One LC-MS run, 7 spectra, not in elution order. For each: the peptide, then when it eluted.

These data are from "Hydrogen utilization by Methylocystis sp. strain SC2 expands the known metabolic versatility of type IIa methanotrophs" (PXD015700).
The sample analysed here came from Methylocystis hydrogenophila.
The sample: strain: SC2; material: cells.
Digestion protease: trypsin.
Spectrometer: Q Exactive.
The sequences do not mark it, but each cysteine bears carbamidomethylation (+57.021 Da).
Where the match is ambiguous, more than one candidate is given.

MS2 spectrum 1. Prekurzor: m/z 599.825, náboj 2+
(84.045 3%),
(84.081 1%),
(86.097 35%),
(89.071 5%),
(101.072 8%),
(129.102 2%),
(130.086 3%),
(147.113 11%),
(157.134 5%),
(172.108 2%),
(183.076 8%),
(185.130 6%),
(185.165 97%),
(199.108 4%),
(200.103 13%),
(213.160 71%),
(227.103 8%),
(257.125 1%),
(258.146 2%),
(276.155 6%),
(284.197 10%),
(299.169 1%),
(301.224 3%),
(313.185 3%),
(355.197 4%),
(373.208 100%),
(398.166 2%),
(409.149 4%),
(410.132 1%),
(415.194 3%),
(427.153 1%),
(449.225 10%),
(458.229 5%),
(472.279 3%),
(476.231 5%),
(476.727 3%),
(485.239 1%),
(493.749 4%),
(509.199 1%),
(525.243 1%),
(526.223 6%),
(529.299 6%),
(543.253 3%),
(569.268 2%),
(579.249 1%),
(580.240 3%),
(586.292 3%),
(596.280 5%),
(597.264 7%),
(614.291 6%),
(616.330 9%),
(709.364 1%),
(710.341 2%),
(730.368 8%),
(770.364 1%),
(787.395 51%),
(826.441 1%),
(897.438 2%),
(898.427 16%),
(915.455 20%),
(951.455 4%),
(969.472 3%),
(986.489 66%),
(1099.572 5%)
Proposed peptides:
  VLAQGNSAVPDK	0.99
Annotation: imm. Q-NH3 = 84.045, imm. K-NH3 = 84.081, imm. L/I = 86.097, imm. Q = 101.072, y(1)-H2O = 129.102, y(1)-NH3 = 130.086, y(1) = 147.113, LA-CO internal = 157.134, AQ-CO internal = 172.108, LA internal = 185.130, a(2) = 185.165, AQ internal = 200.103, b(2) = 213.160, AQG internal = 257.125, SAV internal = 258.146, b(3) = 284.197, LAQ internal = 313.185, SAVP internal = 355.197, y(9)-H2O^2 = 449.225, y(9)^2 = 458.229, y(10)-NH3^2 = 485.239, y(10)^2 = 493.749, y(5) = 529.299, y(6) = 616.330, y(7) = 730.368, y(8)-NH3 = 770.364, y(8) = 787.395, y(9)-H2O = 897.438, y(9)-NH3 = 898.427, y(9) = 915.455, y(10)-NH3 = 969.472, y(10) = 986.489, y(11) = 1099.572
Elution time: 24.8 minutes

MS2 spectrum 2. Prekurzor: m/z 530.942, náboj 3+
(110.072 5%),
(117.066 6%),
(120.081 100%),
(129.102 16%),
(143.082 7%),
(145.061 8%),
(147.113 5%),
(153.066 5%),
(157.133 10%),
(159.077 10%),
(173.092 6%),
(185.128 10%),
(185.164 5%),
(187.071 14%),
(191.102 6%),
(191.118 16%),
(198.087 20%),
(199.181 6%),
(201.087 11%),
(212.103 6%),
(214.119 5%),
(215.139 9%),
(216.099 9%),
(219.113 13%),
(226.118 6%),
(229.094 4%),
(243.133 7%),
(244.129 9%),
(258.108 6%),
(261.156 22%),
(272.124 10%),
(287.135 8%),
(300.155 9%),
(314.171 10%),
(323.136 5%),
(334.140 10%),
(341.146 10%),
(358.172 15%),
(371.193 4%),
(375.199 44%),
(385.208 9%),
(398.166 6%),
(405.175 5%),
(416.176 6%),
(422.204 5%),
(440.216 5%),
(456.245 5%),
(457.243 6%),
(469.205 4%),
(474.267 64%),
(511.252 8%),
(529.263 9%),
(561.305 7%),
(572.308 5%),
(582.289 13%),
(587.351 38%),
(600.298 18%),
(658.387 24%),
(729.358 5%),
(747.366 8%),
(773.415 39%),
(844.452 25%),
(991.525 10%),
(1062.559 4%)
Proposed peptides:
  GSAAELAFAN(deam)ALVNNK	0.99
Annotation: a(2) = 117.066, imm. F = 120.081, y(1)-H2O = 129.102, AA internal = 143.082, b(2) = 145.061, y(1) = 147.113, LA-CO internal = 157.133, SA internal = 159.077, AE-CO internal = 173.092, LA internal = 185.128, AN(deam) internal = 187.071, AF-CO internal = 191.118, b(3)-H2O = 198.087, AE internal = 201.087, VN internal = 214.119, EL-CO internal = 215.139, b(3) = 216.099, AF internal = 219.113, NN internal = 229.094, EL internal = 243.133, y(2)-NH3 = 244.129, AN(deam)A internal = 258.108, y(2) = 261.156, AAE internal = 272.124, b(4) = 287.135, N(deam)AL internal = 300.155, AEL internal = 314.171, FAN(deam) internal = 334.140, y(3)-NH3 = 358.172, AN(deam)AL internal = 371.193, y(3) = 375.199, AAEL internal = 385.208, b(5)-H2O = 398.166, AFAN(deam) internal = 405.175, b(5) = 416.176, y(4)-NH3 = 457.243, y(4) = 474.267, b(6)-H2O = 511.252, b(6) = 529.263, a(7) = 572.308, b(7)-H2O = 582.289, y(5) = 587.351, b(7) = 600.298, y(6) = 658.387, b(8)-H2O = 729.358, b(8) = 747.366, y(7) = 773.415, y(8) = 844.452, y(9) = 991.525, y(10) = 1062.559
Elution time: 85.2 minutes

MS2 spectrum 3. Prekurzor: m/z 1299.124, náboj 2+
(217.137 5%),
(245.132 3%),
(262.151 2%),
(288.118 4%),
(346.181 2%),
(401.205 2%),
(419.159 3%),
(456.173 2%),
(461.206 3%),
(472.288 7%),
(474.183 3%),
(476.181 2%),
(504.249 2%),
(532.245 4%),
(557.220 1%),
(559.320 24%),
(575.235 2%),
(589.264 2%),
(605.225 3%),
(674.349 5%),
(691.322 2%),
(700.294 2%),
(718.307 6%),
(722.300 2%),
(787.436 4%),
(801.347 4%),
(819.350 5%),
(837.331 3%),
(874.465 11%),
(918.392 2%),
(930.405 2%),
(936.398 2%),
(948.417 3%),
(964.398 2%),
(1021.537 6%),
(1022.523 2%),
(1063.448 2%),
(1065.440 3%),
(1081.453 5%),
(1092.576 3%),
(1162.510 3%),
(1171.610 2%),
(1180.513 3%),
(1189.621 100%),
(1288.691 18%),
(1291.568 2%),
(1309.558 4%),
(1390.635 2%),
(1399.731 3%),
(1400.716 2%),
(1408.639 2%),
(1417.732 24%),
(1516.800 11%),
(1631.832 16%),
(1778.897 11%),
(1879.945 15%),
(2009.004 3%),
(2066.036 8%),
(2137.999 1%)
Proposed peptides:
  MITDAGETFDVEVPAFSLDSPLSR	0.99
Annotation: a(2) = 217.137, b(2) = 245.132, y(2) = 262.151, TDA internal = 288.118, b(3) = 346.181, ITDA internal = 401.205, b(4) = 461.206, y(4) = 472.288, a(5) = 504.249, b(5) = 532.245, y(5) = 559.320, b(6) = 589.264, y(6) = 674.349, b(7)-H2O = 700.294, b(7) = 718.307, y(7) = 787.436, b(8)-H2O = 801.347, b(8) = 819.350, y(8) = 874.465, b(9)-H2O = 948.417, y(9) = 1021.537, b(10)-H2O = 1063.448, b(10) = 1081.453, y(10) = 1092.576, b(11)-H2O = 1162.510, y(11)-H2O = 1171.610, b(11) = 1180.513, y(11) = 1189.621, y(12) = 1288.691, b(12) = 1309.558, b(13)-H2O = 1390.635, y(13)-H2O = 1399.731, y(13)-NH3 = 1400.716, b(13) = 1408.639, y(13) = 1417.732, y(14) = 1516.800, y(15) = 1631.832, y(16) = 1778.897, y(17) = 1879.945, y(18) = 2009.004
Elution time: 111.5 minutes

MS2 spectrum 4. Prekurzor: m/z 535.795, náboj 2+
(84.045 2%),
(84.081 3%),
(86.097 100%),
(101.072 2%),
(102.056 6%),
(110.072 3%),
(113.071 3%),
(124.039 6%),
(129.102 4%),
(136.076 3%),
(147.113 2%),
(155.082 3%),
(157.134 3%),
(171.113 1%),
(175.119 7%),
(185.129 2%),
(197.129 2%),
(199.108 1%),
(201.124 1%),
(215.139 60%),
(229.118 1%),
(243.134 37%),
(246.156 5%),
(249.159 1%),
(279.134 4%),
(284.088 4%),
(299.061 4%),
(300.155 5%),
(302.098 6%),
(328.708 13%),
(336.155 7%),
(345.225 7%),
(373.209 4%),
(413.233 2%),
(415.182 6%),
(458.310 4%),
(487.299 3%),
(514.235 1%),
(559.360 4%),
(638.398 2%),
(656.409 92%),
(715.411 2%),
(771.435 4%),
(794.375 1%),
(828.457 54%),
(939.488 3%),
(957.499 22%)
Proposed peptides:
  IEGDPTIVAR	0.99
Annotation: imm. E-H2O = 84.045, imm. L/I = 86.097, imm. E = 102.056, VA internal = 171.113, y(1) = 175.119, PT internal = 199.108, a(2) = 215.139, b(2) = 243.134, y(2) = 246.156, EGD-H2O internal = 284.088, b(3) = 300.155, EGD internal = 302.098, y(6)^2 = 328.708, y(3) = 345.225, b(4) = 415.182, y(4) = 458.310, y(5) = 559.360, y(6)-H2O = 638.398, y(6) = 656.409, y(7) = 771.435, y(8) = 828.457, y(9)-H2O = 939.488, y(9) = 957.499
Elution time: 39.3 minutes

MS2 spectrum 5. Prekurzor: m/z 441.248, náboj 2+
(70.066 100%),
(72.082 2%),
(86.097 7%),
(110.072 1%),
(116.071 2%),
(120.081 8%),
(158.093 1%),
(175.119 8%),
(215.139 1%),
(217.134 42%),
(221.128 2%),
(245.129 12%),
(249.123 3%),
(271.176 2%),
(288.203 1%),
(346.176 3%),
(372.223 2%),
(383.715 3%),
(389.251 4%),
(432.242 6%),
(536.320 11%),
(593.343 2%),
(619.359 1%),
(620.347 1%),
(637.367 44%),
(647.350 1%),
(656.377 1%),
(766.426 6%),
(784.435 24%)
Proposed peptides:
  PFTFTLR	0.99
Annotation: imm. P = 70.066, imm. L/I = 86.097, imm. F = 120.081, y(1)-NH3 = 158.093, y(1) = 175.119, TL internal = 215.139, a(2) = 217.134, FT-CO internal = 221.128, b(2) = 245.129, FT internal = 249.123, y(2)-NH3 = 271.176, y(2) = 288.203, b(3) = 346.176, y(3)-NH3 = 372.223, y(6)-H2O^2 = 383.715, y(3) = 389.251, precursor-H2O^2 = 432.242, y(4) = 536.320, y(5)-H2O = 619.359, y(5)-NH3 = 620.347, y(5) = 637.367, y(6)-H2O = 766.426, y(6) = 784.435
Elution time: 72.4 minutes

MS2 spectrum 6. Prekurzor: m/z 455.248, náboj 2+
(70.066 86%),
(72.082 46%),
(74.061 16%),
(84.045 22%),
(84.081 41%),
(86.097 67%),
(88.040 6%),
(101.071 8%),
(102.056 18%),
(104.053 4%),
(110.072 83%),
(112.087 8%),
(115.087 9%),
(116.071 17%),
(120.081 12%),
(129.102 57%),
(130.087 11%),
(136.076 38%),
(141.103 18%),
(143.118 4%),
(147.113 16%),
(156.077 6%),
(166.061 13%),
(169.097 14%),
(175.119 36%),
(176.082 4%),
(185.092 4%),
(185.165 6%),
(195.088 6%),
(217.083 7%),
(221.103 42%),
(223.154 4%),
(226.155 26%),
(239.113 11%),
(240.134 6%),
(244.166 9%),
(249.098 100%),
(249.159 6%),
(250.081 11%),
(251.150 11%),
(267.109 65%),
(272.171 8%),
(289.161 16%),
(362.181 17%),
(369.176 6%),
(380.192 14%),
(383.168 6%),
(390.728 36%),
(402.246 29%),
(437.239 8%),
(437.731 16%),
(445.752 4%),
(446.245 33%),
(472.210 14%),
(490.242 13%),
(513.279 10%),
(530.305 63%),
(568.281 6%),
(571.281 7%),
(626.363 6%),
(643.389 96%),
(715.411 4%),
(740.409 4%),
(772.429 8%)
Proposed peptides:
  EHLQLNR	0.99
Annotation: imm. E-H2O = 84.045, imm. L/I = 86.097, imm. Q = 101.071, a(1) = 102.056, imm. H = 110.072, imm. R-NH3 = 112.087, y(1) = 175.119, HL-CO internal = 223.154, a(2) = 239.113, b(2)-H2O = 249.098, HL internal = 251.150, b(2) = 267.109, y(2) = 289.161, b(3)-H2O = 362.181, b(3) = 380.192, y(6)^2 = 390.728, y(3) = 402.246, precursor-H2O^2 = 446.245, b(4)-H2O = 490.242, y(4)-NH3 = 513.279, y(4) = 530.305, y(5)-NH3 = 626.363, y(5) = 643.389
Elution time: 20.6 minutes

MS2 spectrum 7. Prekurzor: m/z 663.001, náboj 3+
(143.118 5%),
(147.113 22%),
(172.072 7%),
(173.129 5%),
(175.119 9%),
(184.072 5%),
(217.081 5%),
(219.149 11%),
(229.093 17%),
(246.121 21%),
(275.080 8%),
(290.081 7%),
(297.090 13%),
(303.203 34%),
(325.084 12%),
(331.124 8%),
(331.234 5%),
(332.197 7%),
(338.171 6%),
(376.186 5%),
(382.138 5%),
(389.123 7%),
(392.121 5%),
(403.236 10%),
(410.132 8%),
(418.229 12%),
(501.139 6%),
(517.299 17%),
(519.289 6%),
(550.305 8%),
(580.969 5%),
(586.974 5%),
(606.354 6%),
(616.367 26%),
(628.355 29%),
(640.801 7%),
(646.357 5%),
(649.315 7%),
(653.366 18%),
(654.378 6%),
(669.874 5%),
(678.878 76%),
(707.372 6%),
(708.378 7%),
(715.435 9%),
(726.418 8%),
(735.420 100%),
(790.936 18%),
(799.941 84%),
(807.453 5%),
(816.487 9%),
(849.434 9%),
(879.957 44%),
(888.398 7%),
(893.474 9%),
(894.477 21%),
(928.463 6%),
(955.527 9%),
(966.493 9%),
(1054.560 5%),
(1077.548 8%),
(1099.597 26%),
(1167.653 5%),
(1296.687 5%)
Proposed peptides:
  GGNCELT(fo)KPGETVVVDGVK	0.85
Annotation: y(1) = 147.113, GN internal = 172.072, b(3) = 229.093, NC internal = 275.080, CE internal = 290.081, y(3) = 303.203, b(4) = 389.123, y(4) = 418.229, b(5)-NH3 = 501.139, y(5) = 517.299, y(11)^2 = 550.305, y(16)^3 = 586.974, y(6) = 616.367, y(13)-H2O^2 = 669.874, y(13)^2 = 678.878, y(7) = 715.435, y(14)-H2O^2 = 726.418, y(14)^2 = 735.420, y(15)-H2O^2 = 790.936, y(15)^2 = 799.941, y(8) = 816.487, y(16)^2 = 879.957, b(8) = 888.398, y(17)-NH3^2 = 928.463, y(11) = 1099.597
Elution time: 50.0 minutes